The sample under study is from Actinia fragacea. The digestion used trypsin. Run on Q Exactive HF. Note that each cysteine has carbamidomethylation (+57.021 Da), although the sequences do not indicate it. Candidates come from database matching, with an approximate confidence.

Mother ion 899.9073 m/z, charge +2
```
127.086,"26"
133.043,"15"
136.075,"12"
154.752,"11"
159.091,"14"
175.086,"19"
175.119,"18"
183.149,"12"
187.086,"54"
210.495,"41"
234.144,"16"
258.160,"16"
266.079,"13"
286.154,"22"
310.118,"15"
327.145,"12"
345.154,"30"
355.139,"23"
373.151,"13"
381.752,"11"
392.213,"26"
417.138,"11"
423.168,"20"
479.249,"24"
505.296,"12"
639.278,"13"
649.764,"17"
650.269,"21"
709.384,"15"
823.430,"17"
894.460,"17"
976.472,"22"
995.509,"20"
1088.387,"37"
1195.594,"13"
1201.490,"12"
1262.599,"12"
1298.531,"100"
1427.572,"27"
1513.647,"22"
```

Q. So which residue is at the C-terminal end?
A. K (lysine).

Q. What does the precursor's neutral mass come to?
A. 1797.800 Da, the result of (m/z minus 1.00728) times 2.

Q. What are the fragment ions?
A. 234.144 = y2+; 392.213 = y4+; 505.296 = y5+; 709.384 = y7+; 823.430 = y8+; 894.460 = y9+; 995.509 = y10+; 1513.647 = y14+; 286.154 = b2+; 258.160 = a2+; 417.138 = internal WDD; 133.043 = imm(C(cam)); 159.091 = imm(W)

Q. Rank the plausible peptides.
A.
* VWDDCQTANGFISASK (prob. 99%)